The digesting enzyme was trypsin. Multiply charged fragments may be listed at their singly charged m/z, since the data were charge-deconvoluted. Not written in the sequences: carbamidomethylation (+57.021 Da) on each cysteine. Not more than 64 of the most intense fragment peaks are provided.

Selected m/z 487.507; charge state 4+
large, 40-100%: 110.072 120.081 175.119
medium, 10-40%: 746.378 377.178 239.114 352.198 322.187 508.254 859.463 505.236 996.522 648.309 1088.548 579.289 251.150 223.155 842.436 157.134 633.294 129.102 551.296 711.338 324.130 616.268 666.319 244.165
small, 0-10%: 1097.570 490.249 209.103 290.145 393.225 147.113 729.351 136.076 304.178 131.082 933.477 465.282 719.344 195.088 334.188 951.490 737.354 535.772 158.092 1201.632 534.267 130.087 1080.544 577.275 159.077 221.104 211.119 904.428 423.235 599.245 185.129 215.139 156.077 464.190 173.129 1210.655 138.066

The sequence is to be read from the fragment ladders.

A neutral mass of 1945.999 Da follows from the precursor at m/z 487.507 with charge 4+.

Take water plus a proton (19.018) as the start and read the y series from the C-terminus:
y1 175.119: +156.101 = R
y2 290.145: +115.026 = D
y3 377.178: +87.033 = S
y4 505.236: +128.058 = Q
y5 633.294: +128.058 = Q
y6 746.378: +113.084 = L/I
y7 859.463: +113.085 = L/I
y8 996.522: +137.059 = H
y9 1097.570: +101.048 = T
y10 1210.655: +113.085 = L/I
From the final y ion to the full peptide (MH+): 736.35 = a gap of unknown composition

From a start of one proton (1.007), the b ions read from the N-terminal end:
b2 185.129: +184.122 = a gap consistent with A + L/I
b3 322.187: +137.058 = H
b4 393.225: +71.038 = A
b5 508.254: +115.029 = D
b6 579.289: +71.035 = A
b7 666.319: +87.030 = S
b8 737.354: +71.035 = A
b10 951.490: +214.136 = a gap consistent with L/I + T
b11 1088.548: +137.058 = H
b12 1201.632: +113.084 = L/I

Combined: (184.122 Da)HADASALTHLLQQSDR. These steps give only the mass of each gap. Read L as L or I.

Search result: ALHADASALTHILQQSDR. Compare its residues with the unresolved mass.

184.122 Da is AL, whose residues add up to 184.121.
Total: 1945.997 Da calculated, 1945.999 Da from the precursor.

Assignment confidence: 99%
Ion assignments: 110.072 (immonium H) | 131.082 (int AS-CO) | 157.134 (a2) | 158.092 (y1-NH3) | 159.077 (int AS) | 175.119 (y1) | 185.129 (b2) | 209.103 (int HA) | 211.119 (int TH-CO) | 215.139 (int LT) | 221.104 (int TH-H2O) | 223.155 (int LH-CO) | 239.114 (int TH) | 251.150 (int LH) | 290.145 (y2) | 304.178 (b3-H2O) | 322.187 (b3) | 324.130 (int HAD) | 334.188 (int LTH-H2O) | 352.198 (int LTH) | 377.178 (y3) | 393.225 (b4) | 423.235 (int ALTH) | 465.282 (int LTHI) | 505.236 (y4) | 508.254 (b5) | 535.772 (b11-H2O²⁺) | 551.296 (a6) | 579.289 (b6) | 616.268 (y5-NH3) | 633.294 (y5) | 648.309 (b7-H2O) | 666.319 (b7) | 719.344 (b8-H2O) | 729.351 (y6-NH3) | 737.354 (b8) | 746.378 (y6) | 842.436 (y7-NH3) | 859.463 (y7) | 933.477 (b10-H2O) | 951.490 (b10) | 996.522 (y8) | 1080.544 (y9-NH3) | 1088.548 (b11) | 1097.570 (y9) | 1201.632 (b12) | 1210.655 (y10)